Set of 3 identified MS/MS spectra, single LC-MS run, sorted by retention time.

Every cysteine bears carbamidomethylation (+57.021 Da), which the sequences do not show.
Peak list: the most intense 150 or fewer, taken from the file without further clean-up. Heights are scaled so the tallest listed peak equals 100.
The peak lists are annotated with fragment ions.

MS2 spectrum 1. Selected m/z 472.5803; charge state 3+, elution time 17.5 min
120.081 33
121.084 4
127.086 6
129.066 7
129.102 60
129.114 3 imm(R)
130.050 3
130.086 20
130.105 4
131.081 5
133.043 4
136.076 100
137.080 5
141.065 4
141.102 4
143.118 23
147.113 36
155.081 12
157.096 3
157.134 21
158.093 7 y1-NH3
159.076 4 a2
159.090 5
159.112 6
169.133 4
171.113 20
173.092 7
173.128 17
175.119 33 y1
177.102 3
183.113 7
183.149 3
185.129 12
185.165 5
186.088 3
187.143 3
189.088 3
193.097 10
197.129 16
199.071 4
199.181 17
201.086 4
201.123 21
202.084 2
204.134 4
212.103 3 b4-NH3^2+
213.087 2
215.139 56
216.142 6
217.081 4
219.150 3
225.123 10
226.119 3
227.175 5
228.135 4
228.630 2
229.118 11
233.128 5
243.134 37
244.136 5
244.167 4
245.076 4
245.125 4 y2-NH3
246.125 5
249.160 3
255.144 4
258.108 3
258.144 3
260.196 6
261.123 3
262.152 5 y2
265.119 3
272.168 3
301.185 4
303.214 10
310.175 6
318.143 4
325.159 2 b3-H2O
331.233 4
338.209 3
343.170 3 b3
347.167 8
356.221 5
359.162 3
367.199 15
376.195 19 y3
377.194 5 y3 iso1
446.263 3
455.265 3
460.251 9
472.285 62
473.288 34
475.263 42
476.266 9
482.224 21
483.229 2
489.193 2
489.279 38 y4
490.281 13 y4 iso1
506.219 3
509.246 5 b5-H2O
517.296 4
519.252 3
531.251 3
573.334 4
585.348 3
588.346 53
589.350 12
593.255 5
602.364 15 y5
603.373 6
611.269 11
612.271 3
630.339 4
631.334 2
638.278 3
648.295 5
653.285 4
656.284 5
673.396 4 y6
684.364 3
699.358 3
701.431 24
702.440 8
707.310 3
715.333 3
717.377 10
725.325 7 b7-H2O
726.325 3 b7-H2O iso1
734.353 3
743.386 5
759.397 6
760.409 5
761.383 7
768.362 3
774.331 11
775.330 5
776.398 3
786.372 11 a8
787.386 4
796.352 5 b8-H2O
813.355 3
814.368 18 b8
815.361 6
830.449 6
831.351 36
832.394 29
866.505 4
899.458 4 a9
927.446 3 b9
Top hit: EGRPSESAILNSR [good]
PTMs: none
Monoisotopic mass: 1414.7165 Da
Precursor mass error: +1.8 ppm
Share of listed intensity explained: 14%
Bond coverage: 7 of 12
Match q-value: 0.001

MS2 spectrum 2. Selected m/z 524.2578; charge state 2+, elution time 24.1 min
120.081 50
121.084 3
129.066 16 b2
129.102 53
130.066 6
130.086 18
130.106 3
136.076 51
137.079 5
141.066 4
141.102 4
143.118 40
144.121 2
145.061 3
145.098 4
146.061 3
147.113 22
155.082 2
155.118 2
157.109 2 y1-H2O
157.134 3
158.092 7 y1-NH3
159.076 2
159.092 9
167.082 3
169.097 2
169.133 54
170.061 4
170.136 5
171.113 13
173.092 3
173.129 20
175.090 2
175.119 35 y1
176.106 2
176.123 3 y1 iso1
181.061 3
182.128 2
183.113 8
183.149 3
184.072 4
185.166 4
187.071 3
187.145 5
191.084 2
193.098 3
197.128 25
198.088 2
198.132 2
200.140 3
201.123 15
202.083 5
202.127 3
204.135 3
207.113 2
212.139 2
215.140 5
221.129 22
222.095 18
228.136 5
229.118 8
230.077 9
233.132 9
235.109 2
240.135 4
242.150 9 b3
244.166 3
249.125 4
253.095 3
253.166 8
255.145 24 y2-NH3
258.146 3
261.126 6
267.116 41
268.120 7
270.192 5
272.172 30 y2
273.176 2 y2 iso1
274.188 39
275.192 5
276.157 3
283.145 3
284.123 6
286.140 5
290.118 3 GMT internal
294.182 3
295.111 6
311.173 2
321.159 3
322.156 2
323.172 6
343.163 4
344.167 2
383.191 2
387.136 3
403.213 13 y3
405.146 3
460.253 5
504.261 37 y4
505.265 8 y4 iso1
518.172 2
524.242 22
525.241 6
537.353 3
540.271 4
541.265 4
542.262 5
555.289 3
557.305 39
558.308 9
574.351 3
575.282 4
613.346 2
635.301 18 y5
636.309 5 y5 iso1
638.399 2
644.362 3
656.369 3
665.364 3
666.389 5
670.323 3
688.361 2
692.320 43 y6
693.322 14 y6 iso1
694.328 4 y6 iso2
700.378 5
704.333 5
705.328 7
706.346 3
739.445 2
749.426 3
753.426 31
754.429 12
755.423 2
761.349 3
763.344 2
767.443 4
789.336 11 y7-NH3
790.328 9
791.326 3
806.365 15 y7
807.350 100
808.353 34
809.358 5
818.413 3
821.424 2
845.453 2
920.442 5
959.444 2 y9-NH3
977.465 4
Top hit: AGLNGMTMPR [firm]
PTMs: none
Monoisotopic mass: 1046.5001 Da
Precursor mass error: +0.9 ppm
Share of listed intensity explained: 21%
Bond coverage: 8 of 9
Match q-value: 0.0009

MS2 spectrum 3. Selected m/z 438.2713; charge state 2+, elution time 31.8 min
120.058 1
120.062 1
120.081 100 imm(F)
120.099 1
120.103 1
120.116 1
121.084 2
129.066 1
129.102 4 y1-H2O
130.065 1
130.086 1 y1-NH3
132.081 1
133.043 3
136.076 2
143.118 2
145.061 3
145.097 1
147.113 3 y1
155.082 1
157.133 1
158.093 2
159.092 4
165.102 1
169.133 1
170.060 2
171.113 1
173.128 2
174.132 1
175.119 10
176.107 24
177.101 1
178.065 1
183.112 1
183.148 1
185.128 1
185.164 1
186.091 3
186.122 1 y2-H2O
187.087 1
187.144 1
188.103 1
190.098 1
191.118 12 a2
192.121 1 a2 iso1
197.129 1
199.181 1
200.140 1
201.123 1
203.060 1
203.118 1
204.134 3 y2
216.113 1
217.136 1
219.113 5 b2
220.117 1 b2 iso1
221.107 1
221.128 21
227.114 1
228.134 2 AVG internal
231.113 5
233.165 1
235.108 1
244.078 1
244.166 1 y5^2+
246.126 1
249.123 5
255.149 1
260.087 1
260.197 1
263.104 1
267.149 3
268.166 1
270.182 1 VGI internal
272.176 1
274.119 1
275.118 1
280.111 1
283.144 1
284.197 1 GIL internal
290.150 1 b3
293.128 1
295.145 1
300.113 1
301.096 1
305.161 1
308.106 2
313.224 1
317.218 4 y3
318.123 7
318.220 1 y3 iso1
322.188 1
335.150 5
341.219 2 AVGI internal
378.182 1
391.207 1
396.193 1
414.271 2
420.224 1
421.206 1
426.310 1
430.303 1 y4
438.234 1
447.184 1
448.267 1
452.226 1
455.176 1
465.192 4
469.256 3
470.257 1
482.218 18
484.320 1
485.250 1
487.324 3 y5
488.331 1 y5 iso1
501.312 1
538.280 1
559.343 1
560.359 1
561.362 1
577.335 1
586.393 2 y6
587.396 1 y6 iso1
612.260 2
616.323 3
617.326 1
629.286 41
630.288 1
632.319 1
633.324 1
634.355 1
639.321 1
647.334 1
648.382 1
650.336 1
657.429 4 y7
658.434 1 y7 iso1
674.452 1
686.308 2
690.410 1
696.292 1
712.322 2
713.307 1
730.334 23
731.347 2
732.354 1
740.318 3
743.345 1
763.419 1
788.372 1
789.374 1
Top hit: AFAVGILGK [firm]
PTMs: none
Monoisotopic mass: 874.5276 Da
Precursor mass error: +0.5 ppm
Share of listed intensity explained: 36%
Bond coverage: 7 of 8
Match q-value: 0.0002

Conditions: Enzymatic digestion was performed using trypsin. The instrument was Q Exactive HF, and the fragmentation method was HCD.